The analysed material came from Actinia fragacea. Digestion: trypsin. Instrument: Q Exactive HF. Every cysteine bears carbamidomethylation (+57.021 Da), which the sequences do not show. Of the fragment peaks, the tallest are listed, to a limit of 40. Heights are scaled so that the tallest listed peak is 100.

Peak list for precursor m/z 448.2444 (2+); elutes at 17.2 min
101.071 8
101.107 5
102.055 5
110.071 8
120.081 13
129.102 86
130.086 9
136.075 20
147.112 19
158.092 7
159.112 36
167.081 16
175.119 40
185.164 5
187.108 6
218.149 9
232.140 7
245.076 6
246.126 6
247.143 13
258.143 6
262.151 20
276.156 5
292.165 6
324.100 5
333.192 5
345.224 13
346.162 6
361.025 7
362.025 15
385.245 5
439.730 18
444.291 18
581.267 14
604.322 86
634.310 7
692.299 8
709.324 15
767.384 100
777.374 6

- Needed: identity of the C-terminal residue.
  Residue: arginine (R).

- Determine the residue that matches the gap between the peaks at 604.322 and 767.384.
  Gap of 163.062 observed, consistent with residue mass 163.063 for tyrosine (Y).

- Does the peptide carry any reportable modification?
  No modifications to list.

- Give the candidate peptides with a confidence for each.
  KYCVLGR
Match confidence: 0.99

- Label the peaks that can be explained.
  * 175.119 = y(1)
* 232.140 = y(2)
* 345.224 = y(3)
* 444.291 = y(4)
* 604.322 = y(5)
* 767.384 = y(6)
* 292.165 = b(2)
* 158.092 = y(1)-NH3
* 101.107 = a(1)
* 439.730 = precursor-NH3++
* 324.100 = internal-YC
* 136.075 = immonium Y

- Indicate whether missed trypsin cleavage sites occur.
  Missed sites: 1, after K1.

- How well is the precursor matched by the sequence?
  Using the theoretical m/z of 448.2446, one obtains an error of -0.3 ppm.